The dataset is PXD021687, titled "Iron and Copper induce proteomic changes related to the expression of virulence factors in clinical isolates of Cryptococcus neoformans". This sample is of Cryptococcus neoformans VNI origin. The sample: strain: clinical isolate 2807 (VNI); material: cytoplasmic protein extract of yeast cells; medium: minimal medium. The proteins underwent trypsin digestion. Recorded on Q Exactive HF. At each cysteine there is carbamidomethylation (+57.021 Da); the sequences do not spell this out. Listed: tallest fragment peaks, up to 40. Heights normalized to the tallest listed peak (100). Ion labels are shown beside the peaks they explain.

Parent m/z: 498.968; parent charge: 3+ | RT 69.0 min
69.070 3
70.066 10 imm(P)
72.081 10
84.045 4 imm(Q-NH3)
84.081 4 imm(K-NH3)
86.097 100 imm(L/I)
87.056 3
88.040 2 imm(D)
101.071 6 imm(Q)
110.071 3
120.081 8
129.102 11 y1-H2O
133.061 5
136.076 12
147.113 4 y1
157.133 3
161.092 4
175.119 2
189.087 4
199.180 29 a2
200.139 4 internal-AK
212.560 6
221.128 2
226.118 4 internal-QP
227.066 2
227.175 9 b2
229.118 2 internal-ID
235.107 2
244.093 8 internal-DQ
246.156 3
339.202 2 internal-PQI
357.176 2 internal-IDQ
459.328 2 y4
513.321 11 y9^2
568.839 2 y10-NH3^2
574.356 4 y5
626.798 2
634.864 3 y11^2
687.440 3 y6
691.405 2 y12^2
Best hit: IIDQPQIIDIAKK (0.99)
PTMs: none
Chemical formula: C68H119N17O20
Theoretical neutral mass: 1493.8817 Da
Explained intensity: 75%
Protein: Oxidoreductase (CNAG_03983, J9VH48)
Observed mass: 1493.882 Da